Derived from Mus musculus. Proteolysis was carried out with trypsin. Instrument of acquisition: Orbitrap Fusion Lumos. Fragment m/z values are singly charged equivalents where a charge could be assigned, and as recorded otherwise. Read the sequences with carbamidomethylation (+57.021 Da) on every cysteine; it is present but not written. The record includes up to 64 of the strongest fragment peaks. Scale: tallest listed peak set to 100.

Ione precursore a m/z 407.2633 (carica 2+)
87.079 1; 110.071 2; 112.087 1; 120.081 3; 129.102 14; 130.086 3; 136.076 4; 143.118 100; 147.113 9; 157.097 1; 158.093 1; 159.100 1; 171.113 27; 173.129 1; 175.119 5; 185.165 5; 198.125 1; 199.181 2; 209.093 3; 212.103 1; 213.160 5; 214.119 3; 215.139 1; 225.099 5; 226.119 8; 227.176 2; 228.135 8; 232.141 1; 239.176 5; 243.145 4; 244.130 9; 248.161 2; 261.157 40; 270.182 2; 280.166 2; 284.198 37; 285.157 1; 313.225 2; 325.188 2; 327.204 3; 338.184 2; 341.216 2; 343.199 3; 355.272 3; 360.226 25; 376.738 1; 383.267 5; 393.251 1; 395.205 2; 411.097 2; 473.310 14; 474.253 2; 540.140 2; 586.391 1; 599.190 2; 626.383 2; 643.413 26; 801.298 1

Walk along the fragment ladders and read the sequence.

The neutral mass is 812.512 Da for the 2+ precursor at m/z 407.2633.

The y ions, taken from the C-terminus, build up from water plus a proton (19.018):
y1 147.113: +128.095 = K
y2 261.157: +114.044 = N
y3 360.226: +99.069 = V
y4 473.310: +113.084 = L/I
y5 586.391: +113.081 = L/I
y6 643.413: +57.022 = G
Taking the last y ion from MH+ leaves 170.11 = possibly A + V, or G + L/I

b series, N-terminal end first, starting from the mass of a proton (1.007):
b2 171.113: +170.106 = possibly A + V, or G + L/I
b3 228.135: +57.022 = G
b4 341.216: +113.081 = L/I

From these steps alone: (170.106 Da)GLLVNK. L stands for leucine or isoleucine, which have the same mass.

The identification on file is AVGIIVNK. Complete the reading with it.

Gap 170.106 -> AV (170.106)
Peptide mass: 812.512 Da (calculated).

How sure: very strong
Fragment annotation:
y1	147.113
y2	261.157
y3	360.226
y4	473.310
y5	586.391
y6	643.413
b2	171.113
b3	228.135
b4	341.216
y1-18	129.102
y1-17	130.086
y2-18	243.145
y2-17	244.130
y3-17	343.199
y6-17	626.383
a2	143.118
a4	313.225
internal-VG	157.097
internal-IV-28	185.165
internal-II-28	199.181
internal-IV	213.160
internal-VN	214.119
internal-II	227.176
internal-VGI	270.182
internal-GII	284.198
internal-IVN	327.204
internal-VGII	383.267